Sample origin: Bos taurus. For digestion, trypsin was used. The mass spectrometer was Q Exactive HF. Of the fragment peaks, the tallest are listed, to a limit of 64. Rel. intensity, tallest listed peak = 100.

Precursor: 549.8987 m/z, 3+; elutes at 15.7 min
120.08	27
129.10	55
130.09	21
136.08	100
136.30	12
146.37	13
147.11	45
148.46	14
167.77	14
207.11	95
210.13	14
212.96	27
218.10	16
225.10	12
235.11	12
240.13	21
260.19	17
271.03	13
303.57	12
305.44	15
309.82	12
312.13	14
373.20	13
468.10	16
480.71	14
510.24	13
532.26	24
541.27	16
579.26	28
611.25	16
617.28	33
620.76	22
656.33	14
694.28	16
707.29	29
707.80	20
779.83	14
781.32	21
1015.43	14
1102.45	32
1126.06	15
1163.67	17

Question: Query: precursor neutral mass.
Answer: First m/z − 1.00728, then × 3: 1646.674 Da.

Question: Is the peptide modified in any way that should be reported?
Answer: None to report.

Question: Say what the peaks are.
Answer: 136.08 is Imm-Y; 207.11 is a2+; 129.10 is y1-H2O+; 147.11 is y1+; 1102.45 is y10+; 707.29 is y13++; 579.26 is y5+; 120.08 is Imm-F; 130.09 is y1-NH3+; 781.32 is y7+; 694.28 is y6+; 611.25 is y11-H2O++; 1015.43 is y9+; 312.13 is int SSH; 779.83 is y14-H2O++; 225.10 is int SH; 235.11 is b2+

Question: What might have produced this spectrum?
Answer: AYSSHSSFSDSESEK (99%)

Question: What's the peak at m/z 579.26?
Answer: The peak at m/z 579.26 comes from y5+, that is, the last 5 residues (SESEK), charge 1+.

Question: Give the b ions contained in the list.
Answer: b2.